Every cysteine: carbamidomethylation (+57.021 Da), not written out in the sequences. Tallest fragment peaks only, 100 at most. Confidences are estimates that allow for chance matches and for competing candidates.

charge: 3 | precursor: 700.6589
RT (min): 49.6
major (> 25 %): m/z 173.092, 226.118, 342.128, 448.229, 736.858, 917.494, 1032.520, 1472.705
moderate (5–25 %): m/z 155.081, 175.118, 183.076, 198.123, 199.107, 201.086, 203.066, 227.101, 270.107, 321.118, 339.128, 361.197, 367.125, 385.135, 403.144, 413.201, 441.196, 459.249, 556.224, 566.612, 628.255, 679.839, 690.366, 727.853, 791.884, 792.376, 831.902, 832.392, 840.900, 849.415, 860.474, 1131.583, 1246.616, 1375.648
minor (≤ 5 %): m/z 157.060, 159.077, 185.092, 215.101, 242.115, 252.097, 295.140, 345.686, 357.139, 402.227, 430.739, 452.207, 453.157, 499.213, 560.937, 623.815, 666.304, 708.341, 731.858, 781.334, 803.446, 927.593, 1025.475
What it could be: {"EASDPQPEDVDGGLK[+114.0429]SWR": 0.99}
Modifications: a diglycine remnant of ubiquitin on K15; Theoretical neutral mass: 2098.9556 Da; Error: -0.3 ppm; Intensity explained: 84%; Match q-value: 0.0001; Protein: F-actin-capping protein subunit alpha-1 (Capza1, P47753); Observed mass: 2098.955 Da
Fragment assignments: 175.118 = y1 | 361.197 = y2 | 448.229 = y3 | 690.366 = y4 | 345.686 = y4^2 | 803.446 = y5 | 402.227 = y5^2 | 860.474 = y6 | 430.739 = y6^2 | 917.494 = y7 | 459.249 = y7^2 | 1032.520 = y8 | 1131.583 = y9 | 1246.616 = y10 | 623.815 = y10^2 | 1375.648 = y11 | 1472.705 = y12 | 736.858 = y12^2 | 849.415 = y14^2 | 201.086 = b2 | 403.144 = b4 | 628.255 = b6 | 727.853 = y12-H2O^2 | 791.884 = y13-H2O^2 | 792.376 = y13-NH3^2 | 840.900 = y14-NH3^2 | 183.076 = b2-H2O | 270.107 = b3-H2O | 385.135 = b4-H2O | 173.092 = a2 | 159.077 = int. AS | 198.123 = int. PQ-CO | 199.107 = int. PE-CO | 203.066 = int. SD | 215.101 = int. DV | 226.118 = int. PQ | 227.101 = int. PE | 342.128 = int. PED | 441.196 = int. PEDV | 556.224 = int. PEDVD | 666.304 = int. PQPEDV

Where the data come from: Sample species: Mus musculus. The sample: material: macrophages; treatment: interleukin-4; extract: K-ε-GG ubiquitin remnant peptide enrichment. The proteins had been digested by trypsin. Run on Q Exactive, fragmented with HCD.